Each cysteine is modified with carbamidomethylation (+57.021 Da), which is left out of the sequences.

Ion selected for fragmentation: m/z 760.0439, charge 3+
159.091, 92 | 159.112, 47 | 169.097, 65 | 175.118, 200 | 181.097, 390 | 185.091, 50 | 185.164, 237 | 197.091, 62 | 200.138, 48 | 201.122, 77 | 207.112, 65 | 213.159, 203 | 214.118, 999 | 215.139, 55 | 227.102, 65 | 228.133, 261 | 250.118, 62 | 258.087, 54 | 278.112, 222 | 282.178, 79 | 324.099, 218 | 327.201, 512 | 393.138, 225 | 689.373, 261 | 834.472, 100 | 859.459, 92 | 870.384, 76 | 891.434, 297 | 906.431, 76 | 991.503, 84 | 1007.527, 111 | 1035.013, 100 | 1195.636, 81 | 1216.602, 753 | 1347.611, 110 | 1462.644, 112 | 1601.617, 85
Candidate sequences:
* VNIVINYDMPEVSDTYLHR (99%)
Mods: none; Molecular formula: C101H156N26O32S; Matched intensity: 71%; Cleavages seen: 9 of 18; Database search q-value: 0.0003; Neutral mass: 2277.110 Da; Order not shown by the fragments: V1-N2, V4-I5, N6-Y7, P10-V12, S13-D14, T15-H18
Fragment annotation: 175.118 -> y1+, 185.164 -> int(IV-CO), 197.091 -> b2-NH3+, 200.138 -> int(NI-CO), 213.159 -> int(IV), 214.118 -> b2+, 227.102 -> int(PE), 228.133 -> int(NI), 250.118 -> int(NY-CO), 278.112 -> int(NY), 327.201 -> b3+, 393.138 -> int(NYD), 689.373 -> y5+, 870.384 -> y14++, 891.434 -> y7+, 1216.602 -> y10+, 1347.611 -> y11+, 1462.644 -> y12+

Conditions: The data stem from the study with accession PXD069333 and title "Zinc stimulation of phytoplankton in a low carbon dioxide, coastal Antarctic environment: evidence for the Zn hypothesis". Recorded for this sample: organism: marine phytoplankton community (marine metagenome); material: seawater particulate biomass on GFF filter; setting: coastal Antarctic surface ocean, shipboard incubation. Digestion was done with trypsin. What were the spectra measured on? Orbitrap Fusion.